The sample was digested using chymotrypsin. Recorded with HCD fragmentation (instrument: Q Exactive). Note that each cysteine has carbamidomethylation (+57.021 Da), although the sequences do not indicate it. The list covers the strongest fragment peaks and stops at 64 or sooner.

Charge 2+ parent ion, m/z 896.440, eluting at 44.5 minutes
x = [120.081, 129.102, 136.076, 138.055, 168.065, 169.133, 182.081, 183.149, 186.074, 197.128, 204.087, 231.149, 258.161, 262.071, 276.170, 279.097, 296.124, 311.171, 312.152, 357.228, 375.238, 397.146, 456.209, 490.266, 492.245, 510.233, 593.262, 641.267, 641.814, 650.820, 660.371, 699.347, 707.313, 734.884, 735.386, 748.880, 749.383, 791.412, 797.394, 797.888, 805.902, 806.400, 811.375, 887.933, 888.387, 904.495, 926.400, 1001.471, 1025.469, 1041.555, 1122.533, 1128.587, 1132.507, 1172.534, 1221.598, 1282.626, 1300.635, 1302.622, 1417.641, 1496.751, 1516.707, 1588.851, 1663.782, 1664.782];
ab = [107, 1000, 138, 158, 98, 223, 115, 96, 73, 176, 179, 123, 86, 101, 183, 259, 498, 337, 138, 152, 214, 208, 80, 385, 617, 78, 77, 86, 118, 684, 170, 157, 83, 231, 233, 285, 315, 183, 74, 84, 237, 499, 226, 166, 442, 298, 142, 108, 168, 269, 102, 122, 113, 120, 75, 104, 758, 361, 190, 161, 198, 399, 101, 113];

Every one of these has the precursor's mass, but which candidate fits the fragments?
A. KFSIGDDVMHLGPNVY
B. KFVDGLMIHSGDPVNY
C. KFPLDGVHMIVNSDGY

Choose B, KFVDGLMIHSGDPVNY. Series b and y, matched ions: 9 for A, 24 for B and 5 for C.

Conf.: confident
Matched peaks:
120.081: immonium F
136.076: immonium Y
169.133: int. PV-CO
182.081: y1
197.128: int. PV
258.161: b2-H2O
276.170: b2
279.097: y2-NH3
296.124: y2
311.171: int. PVN
357.228: b3-H2O
375.238: b3
397.146: int. HSGD
490.266: b4
492.245: y4
641.814: b12-H2O++
650.820: b12++
660.371: b6
699.347: b13++
748.880: b14++
749.383: b14++ isotope
791.412: b7
797.394: b15-NH3++
805.902: b15++
887.933: prec-NH3++
888.387: y8
904.495: b8
1001.471: y9
1041.555: b9
1128.587: b10
1132.507: y10
1282.626: b12-H2O
1300.635: b12
1302.622: y12
1417.641: y13
1496.751: b14
1516.707: y14
1663.782: y15
1664.782: y15 isotope